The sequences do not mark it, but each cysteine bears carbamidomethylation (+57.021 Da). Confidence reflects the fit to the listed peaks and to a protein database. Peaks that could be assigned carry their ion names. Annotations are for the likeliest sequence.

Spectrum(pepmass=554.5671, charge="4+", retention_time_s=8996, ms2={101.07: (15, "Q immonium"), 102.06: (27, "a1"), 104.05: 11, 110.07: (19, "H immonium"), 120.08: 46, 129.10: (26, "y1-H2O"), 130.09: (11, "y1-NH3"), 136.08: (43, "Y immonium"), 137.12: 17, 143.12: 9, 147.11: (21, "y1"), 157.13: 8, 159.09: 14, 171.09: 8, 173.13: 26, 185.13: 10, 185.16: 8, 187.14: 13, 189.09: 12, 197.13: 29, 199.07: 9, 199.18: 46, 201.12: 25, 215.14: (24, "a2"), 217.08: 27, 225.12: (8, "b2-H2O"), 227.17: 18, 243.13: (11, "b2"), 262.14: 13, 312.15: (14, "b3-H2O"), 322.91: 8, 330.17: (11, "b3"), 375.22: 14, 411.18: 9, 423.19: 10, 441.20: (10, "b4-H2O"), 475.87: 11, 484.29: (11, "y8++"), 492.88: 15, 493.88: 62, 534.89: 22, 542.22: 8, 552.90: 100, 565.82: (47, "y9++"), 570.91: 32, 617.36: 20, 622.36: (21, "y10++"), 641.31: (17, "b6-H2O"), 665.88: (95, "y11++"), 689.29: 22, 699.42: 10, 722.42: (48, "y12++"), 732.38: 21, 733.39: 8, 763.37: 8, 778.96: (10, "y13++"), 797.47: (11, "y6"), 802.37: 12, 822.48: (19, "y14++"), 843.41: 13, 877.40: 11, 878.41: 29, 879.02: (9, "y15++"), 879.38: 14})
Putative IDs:
#1 ELSELSLLSLYGIHKQKEK (0.99)
Modified residues: none
Calculated mass: 2214.2260 Da
Precursor error: +6.0 ppm
Backbone bonds with an ion: 12 of 18
Source protein: Prostatic acid phosphatase (ACP3, P15309)
Position in protein: 237-255
Species: Homo sapiens
Neutral mass: 2214.239 Da
Residues the ladder does not order: E1-L2, G12-I13, H14-E18

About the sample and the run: The sample analysed here came from Homo sapiens. Recorded for this sample: material: prostate tissue (FFPE radical prostatectomy); extract: whole cell protein extract, SAX fractionated; method: Super-SILAC spike-in reference, Q Exactive. Proteins were cut into peptides with trypsin. Spectra were acquired by HCD fragmentation.